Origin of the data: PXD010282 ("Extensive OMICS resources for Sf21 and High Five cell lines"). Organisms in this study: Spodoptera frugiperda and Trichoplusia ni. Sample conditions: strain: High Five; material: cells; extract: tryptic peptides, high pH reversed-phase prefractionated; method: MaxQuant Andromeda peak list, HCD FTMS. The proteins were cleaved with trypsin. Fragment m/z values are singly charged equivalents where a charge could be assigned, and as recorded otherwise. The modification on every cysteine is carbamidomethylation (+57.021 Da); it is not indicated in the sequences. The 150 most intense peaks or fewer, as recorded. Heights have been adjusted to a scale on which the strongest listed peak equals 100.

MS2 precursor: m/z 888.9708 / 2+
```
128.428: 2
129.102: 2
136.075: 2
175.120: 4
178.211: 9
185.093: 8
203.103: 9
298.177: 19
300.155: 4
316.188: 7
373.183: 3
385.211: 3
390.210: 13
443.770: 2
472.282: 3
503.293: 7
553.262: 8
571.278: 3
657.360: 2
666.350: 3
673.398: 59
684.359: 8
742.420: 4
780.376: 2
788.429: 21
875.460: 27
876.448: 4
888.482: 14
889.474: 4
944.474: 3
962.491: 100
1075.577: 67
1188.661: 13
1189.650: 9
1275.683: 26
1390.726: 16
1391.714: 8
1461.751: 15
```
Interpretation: TTLADSLISSN(deam)GIISQR (almost certain, 99%)
Chemical formula: C74H129N21O29
Calculated mass: 1775.9265 Da
Share of listed intensity explained: 84%
Backbone bonds with an ion: 13 of 16
Protein's organism: Trichoplusia ni
Observed mass: 1775.927 Da
Order not shown by the fragments: G12-I13, S15-Q16
What each peak is:
mz,ion
175.120,y1
185.093,b2-H2O
203.103,b2
298.177,b3-H2O
300.155,internal LAD
316.188,b3
373.183,y3-NH3
390.210,y3
503.293,y4
571.278,b6-H2O
673.398,y6
684.359,b7-H2O
788.429,y7
875.460,y8
944.474,y9-H2O
962.491,y9
1075.577,y10
1188.661,y11
1275.683,y12
1390.726,y13
1461.751,y14